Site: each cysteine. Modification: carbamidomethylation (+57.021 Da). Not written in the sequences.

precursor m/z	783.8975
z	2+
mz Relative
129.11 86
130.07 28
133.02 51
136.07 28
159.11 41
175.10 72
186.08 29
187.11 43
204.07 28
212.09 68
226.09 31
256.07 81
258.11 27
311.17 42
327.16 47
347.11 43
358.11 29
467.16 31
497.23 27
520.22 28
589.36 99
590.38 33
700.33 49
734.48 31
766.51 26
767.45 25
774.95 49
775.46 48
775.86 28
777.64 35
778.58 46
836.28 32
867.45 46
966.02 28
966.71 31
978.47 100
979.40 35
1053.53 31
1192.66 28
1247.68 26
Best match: GGVGSRADYDTLSLR (probable)
Mods: none; Chemical formula: C65H107N21O24; Precursor error: +0.4 ppm; Matched intensity: 39%; Backbone bonds with an ion: 5 of 14; Source protein: Plakophilin-3 (PKP3, Q9Y446); Protein's organism: Homo sapiens; Precursor neutral mass: 1565.780 Da; Residues the ladder does not order: G1-S5, A7-D8, Y9-D10, T11-L14
Fragment matches:
175.10: y1+
589.36: y5+
867.45: y7+
1053.53: y9+
358.11: b5+
700.33: b8+
978.47: b10+
497.23: b6-NH3+
186.08: a3+
1192.66: b12+ or y10-NH3+
774.95: p-H2O++
136.07: Imm-Y
590.38: y5+ isotope
979.40: b10+ isotope

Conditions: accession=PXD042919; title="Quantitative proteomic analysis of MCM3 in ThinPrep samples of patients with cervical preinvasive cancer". organism=Homo sapiens. The sample: material: cervical cytology cells (ThinPrep liquid-based sample); method: Orbitrap Fusion Lumos, DDA. Enzyme used for proteolysis: trypsin. Fragment m/z values are accurate only to about 0.5.